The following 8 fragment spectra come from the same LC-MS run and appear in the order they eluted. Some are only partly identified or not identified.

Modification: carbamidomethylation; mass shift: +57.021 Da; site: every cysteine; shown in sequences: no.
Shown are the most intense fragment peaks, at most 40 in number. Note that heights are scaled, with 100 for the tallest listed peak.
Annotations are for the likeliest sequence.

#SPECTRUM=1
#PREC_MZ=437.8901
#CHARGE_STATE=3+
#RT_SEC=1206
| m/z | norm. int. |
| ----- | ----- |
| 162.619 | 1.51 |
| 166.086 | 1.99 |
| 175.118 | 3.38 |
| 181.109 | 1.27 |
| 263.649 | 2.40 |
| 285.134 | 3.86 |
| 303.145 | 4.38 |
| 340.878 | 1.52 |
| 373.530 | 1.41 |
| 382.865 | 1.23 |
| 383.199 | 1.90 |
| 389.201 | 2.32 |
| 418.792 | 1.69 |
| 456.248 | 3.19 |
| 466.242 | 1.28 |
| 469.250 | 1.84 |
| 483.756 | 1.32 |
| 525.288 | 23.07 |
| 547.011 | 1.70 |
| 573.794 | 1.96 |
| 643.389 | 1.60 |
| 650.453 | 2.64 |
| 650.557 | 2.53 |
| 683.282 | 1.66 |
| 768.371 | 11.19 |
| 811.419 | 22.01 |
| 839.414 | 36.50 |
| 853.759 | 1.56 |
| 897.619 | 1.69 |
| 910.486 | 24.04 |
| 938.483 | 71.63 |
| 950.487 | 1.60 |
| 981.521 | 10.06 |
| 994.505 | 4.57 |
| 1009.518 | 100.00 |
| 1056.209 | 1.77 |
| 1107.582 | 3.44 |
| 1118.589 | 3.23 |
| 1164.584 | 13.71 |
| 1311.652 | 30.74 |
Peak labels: 166.086 (y1 +F), 303.145 (y2 +H), 525.288 (b4), 768.371 (b6 +EN), 839.414 (b7 +A), 938.483 (b8 +V), 1009.518 (b9 +A), 573.794 (b10^2 +H), 285.134 (y2-18), 811.419 (a7), 910.486 (a8), 981.521 (a9), 1311.652 (parent)
Rank 1: RRPDENAVAHF
Match confidence: 99%
Alternative assignments: none
Modified residues: none
Elemental formula: C56H86N20O17
Source protein: Myelin basic protein (LOC113116491, A0A6P6R4S4)
Observed mass: 1310.648 Da
Stretches of unproven order: R1-D4, E5-N6

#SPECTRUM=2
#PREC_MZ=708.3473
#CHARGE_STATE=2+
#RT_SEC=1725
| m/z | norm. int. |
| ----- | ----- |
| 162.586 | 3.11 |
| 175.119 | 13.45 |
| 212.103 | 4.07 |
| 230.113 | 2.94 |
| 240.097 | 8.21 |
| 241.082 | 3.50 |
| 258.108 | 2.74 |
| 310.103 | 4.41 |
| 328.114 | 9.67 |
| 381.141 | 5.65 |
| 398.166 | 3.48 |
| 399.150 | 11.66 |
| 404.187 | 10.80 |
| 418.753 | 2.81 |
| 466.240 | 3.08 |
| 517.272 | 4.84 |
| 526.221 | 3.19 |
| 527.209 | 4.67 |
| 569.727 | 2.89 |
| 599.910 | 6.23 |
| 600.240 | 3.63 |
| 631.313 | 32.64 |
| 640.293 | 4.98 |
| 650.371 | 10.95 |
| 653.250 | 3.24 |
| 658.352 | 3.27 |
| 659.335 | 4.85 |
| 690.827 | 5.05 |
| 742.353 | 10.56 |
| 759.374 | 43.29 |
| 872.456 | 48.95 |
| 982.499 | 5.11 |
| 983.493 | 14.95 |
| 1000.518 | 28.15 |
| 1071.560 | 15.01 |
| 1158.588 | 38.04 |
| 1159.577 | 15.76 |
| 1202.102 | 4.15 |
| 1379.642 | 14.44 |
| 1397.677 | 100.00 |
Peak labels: 175.119 (y1 +R), 404.187 (y3 +ND), 517.272 (y4 +L), 631.313 (y5 +N), 759.374 (y6 +Q), 872.456 (y7 +L), 1000.518 (y8 +Q), 1071.560 (y9 +A), 1158.588 (y10 +S), 258.108 (b2 +QE), 742.353 (y6-17), 982.499 (y8-18), 983.493 (y8-17), 240.097 (b2-18), 241.082 (b2-17), 328.114 (b3-17), 398.166 (b4-18), 399.150 (b4-17), 526.221 (b5-18), 527.209 (b5-17), 640.293 (b6-17), 230.113 (a2)
Rank 1: QESAQLQNLNDR
Match confidence: 99%
Alternative assignments: none
Modified residues: none
Elemental formula: C56H94N20O23
Source protein: Neurofilament light polypeptide (neflb, A0A6P6PW49)
Observed mass: 1414.680 Da
Stretches of unproven order: Q1-E2, N10-D11

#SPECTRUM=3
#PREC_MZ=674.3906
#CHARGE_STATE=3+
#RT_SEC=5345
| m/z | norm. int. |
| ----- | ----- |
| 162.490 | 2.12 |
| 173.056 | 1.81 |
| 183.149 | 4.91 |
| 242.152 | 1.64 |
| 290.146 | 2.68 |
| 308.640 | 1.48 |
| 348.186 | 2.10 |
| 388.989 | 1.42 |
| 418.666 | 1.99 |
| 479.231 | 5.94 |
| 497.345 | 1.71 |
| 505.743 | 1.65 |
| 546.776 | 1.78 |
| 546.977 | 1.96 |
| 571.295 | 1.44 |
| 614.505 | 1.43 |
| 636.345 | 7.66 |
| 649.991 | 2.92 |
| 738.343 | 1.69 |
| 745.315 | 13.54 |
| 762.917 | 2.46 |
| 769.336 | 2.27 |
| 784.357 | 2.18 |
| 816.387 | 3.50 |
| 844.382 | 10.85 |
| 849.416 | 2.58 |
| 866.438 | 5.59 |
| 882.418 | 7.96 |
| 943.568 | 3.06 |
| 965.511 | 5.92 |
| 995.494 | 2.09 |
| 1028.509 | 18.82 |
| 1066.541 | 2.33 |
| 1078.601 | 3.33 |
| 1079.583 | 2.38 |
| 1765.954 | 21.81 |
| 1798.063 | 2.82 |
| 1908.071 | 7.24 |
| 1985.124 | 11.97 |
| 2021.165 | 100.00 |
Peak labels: 348.186 (y4), 866.438 (y8), 965.511 (y9 +V), 1078.601 (y10 +L), 762.917 (y14^2), 1765.954 (y17 +GAI), 1908.071 (y18 +K[Methyl]), 497.345 (b5), 943.568 (b9), 849.416 (y8-17), 2021.165 (parent)
Rank 1: LK[Methyl]GAILTTMLVTRNFSGGK
Match confidence: 40%
Alternative assignments: none
Observed mass: 2020.150 Da

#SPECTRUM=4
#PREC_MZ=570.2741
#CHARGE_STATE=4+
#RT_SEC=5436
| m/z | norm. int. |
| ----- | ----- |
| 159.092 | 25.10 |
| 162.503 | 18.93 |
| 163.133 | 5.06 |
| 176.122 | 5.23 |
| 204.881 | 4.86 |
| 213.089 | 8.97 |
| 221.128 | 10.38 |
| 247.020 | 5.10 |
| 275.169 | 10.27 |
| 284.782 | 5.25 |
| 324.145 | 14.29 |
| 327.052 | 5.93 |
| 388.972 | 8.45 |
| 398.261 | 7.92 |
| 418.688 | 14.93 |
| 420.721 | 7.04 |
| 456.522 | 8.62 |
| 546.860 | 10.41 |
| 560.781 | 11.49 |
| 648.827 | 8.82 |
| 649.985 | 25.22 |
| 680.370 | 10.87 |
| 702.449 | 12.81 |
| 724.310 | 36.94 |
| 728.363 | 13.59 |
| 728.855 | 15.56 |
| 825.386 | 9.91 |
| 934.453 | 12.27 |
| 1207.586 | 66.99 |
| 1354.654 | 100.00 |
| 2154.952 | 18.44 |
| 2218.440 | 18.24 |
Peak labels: 275.169 (y3 +GAK), 560.781 (y9^2), 1207.586 (y10 +S), 1354.654 (y11 +F), 324.145 (b2 +HW), 724.310 (b6), 213.089 (int. PD), 159.092 (immonium W)
Rank 1: HWTSPDVTFSWQYRPDGAK
Match confidence: 90%
Alternative assignments: none
Modified residues: none
Elemental formula: C105H144N28O30
Source protein: Myelin protein P0 isoform X1 (mpz, A0A6P6RNB8)
Observed mass: 2277.067 Da
Stretches of unproven order: H1-W2, T3-D6, V7-T8, W11-D16, G17-K19

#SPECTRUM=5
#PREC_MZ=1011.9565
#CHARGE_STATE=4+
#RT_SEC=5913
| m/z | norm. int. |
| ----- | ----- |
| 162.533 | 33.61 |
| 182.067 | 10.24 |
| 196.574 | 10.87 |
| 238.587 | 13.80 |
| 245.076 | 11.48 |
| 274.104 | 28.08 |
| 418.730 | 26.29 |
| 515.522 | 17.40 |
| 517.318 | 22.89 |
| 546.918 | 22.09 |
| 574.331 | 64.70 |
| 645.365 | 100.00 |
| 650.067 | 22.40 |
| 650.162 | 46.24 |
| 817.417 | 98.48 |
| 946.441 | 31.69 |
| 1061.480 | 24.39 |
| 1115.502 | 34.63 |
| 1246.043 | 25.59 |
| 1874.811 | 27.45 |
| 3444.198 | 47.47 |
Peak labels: 517.318 (y5), 574.331 (y6 +G), 645.365 (y7 +A), 817.417 (y9 +GD), 946.441 (y10 +E), 1061.480 (y11 +D), 1874.811 (y18), 245.076 (int. ED)
Rank 1: LEQQQ[Deamidated]HLIS[Phospho]PTQAM[Oxidation]LPTREPEEAEEDEGDAGSALAR isolated at M+1
Match confidence: 15%
Alternative assignments: LEQQQHLIS[Phospho]PTQ[Deamidated]AM[Oxidation]LPTREPEEAEEDEGDAGSALAR isolated at M+1 [15%]; LEQQ[Deamidated]QHLIS[Phospho]PTQAM[Oxidation]LPTREPEEAEEDEGDAGSALAR isolated at M+1 [15%]; LEQ[Deamidated]QQHLIS[Phospho]PTQAM[Oxidation]LPTREPEEAEEDEGDAGSALAR isolated at M+1 [10%]
Observed mass: 4043.797 Da (M+1 peak)

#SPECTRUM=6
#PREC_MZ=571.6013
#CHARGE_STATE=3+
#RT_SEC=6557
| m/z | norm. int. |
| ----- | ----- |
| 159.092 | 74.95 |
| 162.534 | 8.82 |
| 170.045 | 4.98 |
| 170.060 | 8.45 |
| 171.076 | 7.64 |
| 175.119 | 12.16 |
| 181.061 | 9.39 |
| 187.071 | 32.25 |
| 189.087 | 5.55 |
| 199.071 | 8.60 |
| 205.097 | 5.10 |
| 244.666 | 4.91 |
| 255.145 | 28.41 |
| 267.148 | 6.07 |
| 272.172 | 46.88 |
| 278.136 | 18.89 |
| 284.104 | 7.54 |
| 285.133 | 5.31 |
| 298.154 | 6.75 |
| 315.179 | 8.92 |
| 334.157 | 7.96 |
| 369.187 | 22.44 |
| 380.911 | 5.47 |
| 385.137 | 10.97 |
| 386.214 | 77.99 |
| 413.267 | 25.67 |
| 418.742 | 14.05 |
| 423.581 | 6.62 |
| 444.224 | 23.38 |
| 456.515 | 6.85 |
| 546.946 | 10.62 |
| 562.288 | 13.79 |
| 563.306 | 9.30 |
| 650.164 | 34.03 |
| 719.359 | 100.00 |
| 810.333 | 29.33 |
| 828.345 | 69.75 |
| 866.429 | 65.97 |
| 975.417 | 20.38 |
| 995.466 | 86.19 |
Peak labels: 175.119 (y1 +R), 272.172 (y2 +P), 386.214 (y3 +N), 719.359 (y5 +FW), 866.429 (y6 +F), 995.466 (y7 +E), 562.288 (y8^2 +K), 255.145 (y2-17), 369.187 (y3-17), 278.136 (y4-17^2), 199.071 (b2-18), 385.137 (b4-18), 828.345 (b7-18), 975.417 (b8-18), 189.087 (a2), 187.071 (int. GE), 315.179 (int. WK), 334.157 (int. FW), 444.224 (int. EWK), 159.092 (immonium W)
Rank 1: ESGEWKEFFWNPR isolated at M+1
Match confidence: 99%
Alternative assignments: none
Modified residues: none
Elemental formula: C81H106N20O22
Source protein: Sodium/potassium-transporting ATPase subunit beta (atp1b2a, A0A6P6J763)
Observed mass: 1711.782 Da (M+1 peak)
Stretches of unproven order: E1-W5, F9-W10

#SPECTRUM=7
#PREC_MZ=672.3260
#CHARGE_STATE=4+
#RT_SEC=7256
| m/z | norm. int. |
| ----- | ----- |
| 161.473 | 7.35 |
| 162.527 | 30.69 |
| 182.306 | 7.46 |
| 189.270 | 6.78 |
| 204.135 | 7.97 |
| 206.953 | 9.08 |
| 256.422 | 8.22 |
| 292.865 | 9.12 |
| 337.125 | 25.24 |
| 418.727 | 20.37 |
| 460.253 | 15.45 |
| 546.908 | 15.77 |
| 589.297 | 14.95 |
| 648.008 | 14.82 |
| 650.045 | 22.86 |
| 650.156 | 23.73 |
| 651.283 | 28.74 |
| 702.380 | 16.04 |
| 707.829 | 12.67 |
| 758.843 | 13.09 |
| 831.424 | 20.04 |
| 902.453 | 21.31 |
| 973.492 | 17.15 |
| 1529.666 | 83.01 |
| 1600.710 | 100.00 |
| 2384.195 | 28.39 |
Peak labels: -
Rank 1: no confident match
Observed mass: 2685.275 Da

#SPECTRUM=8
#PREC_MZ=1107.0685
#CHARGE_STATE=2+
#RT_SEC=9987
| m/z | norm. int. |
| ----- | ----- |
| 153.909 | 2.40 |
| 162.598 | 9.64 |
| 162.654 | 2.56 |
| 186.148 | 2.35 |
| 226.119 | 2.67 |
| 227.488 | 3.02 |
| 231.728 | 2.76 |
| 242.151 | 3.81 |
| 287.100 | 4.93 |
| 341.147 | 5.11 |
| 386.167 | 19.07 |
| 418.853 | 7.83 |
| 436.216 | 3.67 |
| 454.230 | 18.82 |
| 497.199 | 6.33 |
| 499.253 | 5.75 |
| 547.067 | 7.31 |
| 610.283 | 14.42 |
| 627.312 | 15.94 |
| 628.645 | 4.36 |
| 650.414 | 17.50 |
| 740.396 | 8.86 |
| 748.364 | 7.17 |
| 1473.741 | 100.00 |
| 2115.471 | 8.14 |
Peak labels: 748.364 (y7), 1473.741 (y14), 287.100 (b3 +N[Deamidated]GN), 386.167 (b4 +V), 499.253 (b5 +I), 627.312 (b6 +Q), 740.396 (b7 +I), 610.283 (b6-17), 242.151 (int. IQ)
Rank 1: N[Deamidated]GNVIQIPVAEMVVGDMAQVK
Match confidence: 60%
Alternative assignments: NGN[Deamidated]VIQIPVAEMVVGDMAQVK [25%]
Observed mass: 2212.122 Da

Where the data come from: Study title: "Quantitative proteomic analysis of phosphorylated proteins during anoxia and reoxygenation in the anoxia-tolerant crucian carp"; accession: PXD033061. The sample was obtained from Carassius carassius. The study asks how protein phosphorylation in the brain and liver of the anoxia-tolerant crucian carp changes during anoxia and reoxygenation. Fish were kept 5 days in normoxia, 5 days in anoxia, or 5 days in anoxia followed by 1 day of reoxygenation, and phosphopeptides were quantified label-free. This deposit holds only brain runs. Conditions of this sample: material: brain; extract: phosphopeptides (TiO2 enrichment). The digestion used trypsin. Acquisition instrument: Q Exactive.